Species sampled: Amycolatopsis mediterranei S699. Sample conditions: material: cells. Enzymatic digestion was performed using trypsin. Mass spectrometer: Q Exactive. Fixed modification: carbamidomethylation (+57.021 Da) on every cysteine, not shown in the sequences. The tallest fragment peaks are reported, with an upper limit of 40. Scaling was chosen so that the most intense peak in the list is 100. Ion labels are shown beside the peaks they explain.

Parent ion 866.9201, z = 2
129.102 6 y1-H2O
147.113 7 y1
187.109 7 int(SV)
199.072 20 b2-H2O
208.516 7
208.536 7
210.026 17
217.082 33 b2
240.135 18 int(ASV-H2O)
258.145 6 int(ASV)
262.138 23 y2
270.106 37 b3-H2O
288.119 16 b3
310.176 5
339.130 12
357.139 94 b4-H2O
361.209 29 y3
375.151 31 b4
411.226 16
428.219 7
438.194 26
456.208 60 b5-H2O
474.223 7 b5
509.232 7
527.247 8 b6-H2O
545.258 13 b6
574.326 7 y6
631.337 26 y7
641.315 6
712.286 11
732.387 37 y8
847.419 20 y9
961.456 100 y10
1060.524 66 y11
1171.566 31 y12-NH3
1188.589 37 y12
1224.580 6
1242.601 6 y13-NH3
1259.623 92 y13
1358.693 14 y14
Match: DTASVAQVNDTGGGVVDK
Confidence in the match: 99%
Runners-up: none found
Monoisotopic mass: 1731.8275 Da
Bonds covered: 14 of 17
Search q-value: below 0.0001
Protein match: Uncharacterized protein (RAM_01195, A0A9R0NQE9)
Position in protein: 43-60
Order not shown by the fragments: D1-T2, G13-V15